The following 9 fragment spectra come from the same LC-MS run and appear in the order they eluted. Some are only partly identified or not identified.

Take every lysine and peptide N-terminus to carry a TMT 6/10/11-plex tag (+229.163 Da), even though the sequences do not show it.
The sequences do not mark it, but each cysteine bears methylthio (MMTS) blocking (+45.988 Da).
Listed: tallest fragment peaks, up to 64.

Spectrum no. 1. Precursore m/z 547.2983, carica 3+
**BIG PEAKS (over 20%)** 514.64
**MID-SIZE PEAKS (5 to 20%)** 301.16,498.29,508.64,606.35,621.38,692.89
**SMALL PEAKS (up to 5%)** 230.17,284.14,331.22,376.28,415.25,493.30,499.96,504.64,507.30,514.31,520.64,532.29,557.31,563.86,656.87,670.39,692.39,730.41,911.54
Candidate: TPELVKDGS(ph)R - 75%; or something unlisted - 25%
Peak labels:
* 514.64 = precursor-H3PO4+++
* 621.38 = b7++
* 301.16 = y3-H3PO4+
* 606.35 = y9-H3PO4++
* 230.17 = intact tag
* 331.22 = b1+
* 493.30 = y7-H3PO4++
* 557.31 = b3+
* 563.86 = b6++
* 670.39 = b4+
* 911.54 = int(PELVKD)

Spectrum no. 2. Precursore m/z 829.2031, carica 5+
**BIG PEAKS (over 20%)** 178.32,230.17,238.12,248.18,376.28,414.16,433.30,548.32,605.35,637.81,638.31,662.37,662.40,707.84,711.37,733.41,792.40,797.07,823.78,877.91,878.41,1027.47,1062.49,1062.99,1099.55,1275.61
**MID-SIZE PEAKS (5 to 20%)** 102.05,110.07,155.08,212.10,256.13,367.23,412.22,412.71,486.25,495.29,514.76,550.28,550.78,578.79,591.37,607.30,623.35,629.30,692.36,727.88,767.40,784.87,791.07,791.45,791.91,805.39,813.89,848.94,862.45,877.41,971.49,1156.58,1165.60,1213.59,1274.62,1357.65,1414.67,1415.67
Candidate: no reliable match

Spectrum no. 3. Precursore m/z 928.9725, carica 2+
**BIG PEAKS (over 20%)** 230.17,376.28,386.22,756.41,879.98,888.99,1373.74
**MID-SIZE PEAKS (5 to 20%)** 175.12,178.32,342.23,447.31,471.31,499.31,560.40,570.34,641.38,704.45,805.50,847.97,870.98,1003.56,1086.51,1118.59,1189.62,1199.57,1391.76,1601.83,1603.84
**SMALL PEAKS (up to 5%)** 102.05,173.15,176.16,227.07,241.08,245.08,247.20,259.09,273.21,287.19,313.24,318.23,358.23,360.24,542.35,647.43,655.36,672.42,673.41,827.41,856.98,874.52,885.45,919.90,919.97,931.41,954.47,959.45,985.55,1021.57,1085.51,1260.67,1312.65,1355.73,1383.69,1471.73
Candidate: no reliable match

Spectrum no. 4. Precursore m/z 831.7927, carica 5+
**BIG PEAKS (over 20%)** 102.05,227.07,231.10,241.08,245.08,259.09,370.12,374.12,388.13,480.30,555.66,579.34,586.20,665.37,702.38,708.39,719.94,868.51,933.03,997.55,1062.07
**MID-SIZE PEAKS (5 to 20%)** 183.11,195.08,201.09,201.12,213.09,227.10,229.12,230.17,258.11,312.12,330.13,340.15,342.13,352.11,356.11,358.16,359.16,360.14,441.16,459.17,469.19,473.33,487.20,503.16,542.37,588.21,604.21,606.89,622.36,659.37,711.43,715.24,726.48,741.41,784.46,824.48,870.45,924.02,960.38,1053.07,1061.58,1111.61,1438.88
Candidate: no reliable match

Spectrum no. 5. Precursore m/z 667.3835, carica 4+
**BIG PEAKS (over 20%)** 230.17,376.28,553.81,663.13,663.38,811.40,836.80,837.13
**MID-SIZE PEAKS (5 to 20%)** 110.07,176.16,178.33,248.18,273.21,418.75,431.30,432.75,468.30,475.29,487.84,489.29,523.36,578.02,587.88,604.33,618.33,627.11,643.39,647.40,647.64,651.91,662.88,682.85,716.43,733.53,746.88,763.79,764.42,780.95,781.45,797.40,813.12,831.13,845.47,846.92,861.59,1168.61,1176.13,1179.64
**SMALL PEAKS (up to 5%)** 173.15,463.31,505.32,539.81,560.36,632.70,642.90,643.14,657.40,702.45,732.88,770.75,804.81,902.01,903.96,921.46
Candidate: CKQLEEEQQALQKK at M+1 - 90%
Peak labels:
* 230.17 = intact tag
* 663.13 = precursor-NH3++++ iso1
* 663.38 = precursor-NH3++++ iso2
* 376.28 = y1+
* 553.81 = b5++
* 523.36 = y5++
* 682.85 = b7++
* 432.75 = b3++
* 746.88 = b8++
* 618.33 = b6++
* 489.29 = b4++
* 662.88 = precursor-NH3++++
* 431.30 = y3++
* 733.53 = y2+
* 487.84 = y4++
* 861.59 = y3+

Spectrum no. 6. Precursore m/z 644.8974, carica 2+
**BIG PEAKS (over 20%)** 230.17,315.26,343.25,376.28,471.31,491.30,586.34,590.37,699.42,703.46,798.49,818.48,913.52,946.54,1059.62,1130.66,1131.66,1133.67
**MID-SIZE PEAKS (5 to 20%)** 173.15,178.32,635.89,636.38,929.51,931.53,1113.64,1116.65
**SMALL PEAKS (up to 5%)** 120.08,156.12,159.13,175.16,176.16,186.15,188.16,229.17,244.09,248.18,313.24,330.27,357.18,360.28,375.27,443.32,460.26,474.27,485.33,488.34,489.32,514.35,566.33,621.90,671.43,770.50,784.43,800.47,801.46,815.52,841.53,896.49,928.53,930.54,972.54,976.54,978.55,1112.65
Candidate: LQDLVDK - 90%
Peak labels:
* 586.34 = b3+
* 376.28 = y1+
* 230.17 = intact tag
* 913.52 = b6+
* 703.46 = y4+
* 343.25 = b1+
* 946.54 = y6+
* 699.42 = b4+
* 491.30 = y2+
* 798.49 = b5+
* 590.37 = y3+
* 818.48 = y5+
* 315.26 = a1+
* 471.31 = b2+
* 635.89 = precursor-H2O++
* 636.38 = precursor-NH3++
* 929.51 = y6-NH3+
* 928.53 = y6-H2O+
* 443.32 = a2+
* 770.50 = a5+
* 357.18 = int(QDL)
* 671.43 = a4+
* 800.47 = y5-H2O+
* 801.46 = y5-NH3+
* 244.09 = int(QD)
* 896.49 = b6-NH3+
* 474.27 = y2-NH3+

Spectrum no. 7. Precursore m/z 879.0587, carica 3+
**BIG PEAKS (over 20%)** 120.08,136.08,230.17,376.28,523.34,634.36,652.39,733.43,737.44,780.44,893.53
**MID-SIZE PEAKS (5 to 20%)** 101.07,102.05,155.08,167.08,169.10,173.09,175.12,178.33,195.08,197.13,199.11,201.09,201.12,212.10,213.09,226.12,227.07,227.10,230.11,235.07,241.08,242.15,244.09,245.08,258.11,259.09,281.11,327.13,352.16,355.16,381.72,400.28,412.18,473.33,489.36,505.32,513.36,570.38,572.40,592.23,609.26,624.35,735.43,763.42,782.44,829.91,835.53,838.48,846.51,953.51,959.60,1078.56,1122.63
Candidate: none found

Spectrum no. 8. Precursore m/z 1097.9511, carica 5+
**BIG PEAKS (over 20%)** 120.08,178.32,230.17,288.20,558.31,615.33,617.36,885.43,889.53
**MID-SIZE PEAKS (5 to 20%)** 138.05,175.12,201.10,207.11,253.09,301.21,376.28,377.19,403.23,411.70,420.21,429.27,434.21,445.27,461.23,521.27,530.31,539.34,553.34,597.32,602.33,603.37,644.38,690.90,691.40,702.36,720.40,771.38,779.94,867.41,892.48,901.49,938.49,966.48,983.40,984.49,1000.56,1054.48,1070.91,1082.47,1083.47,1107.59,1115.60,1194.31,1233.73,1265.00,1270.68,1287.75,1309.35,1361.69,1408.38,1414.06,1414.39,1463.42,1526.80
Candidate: not identified

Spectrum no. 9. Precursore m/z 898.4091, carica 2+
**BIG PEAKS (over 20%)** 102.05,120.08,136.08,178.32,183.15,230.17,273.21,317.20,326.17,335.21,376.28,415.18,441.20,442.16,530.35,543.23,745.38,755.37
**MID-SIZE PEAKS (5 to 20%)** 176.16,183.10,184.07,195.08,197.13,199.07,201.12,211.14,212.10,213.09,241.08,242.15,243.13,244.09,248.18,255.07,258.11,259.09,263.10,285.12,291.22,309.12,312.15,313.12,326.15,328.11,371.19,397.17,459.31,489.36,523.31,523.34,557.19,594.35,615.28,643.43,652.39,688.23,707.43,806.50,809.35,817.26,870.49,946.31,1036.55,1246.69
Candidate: no reliable match

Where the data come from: Sample organism: Mus musculus. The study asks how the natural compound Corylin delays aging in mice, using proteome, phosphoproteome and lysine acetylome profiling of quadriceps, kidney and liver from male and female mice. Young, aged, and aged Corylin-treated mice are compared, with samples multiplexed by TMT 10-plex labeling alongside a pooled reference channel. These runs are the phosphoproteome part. Sample conditions: strain: C57BL/6J; material: quadriceps muscle; extract: TiO2 phosphopeptide enrichment (acetyl-lysine flow-through); sex: female; mixed groups: young, aged, aged + Corylin, pooled reference. Peptides were generated by digestion with trypsin. MS used: Orbitrap Fusion Lumos.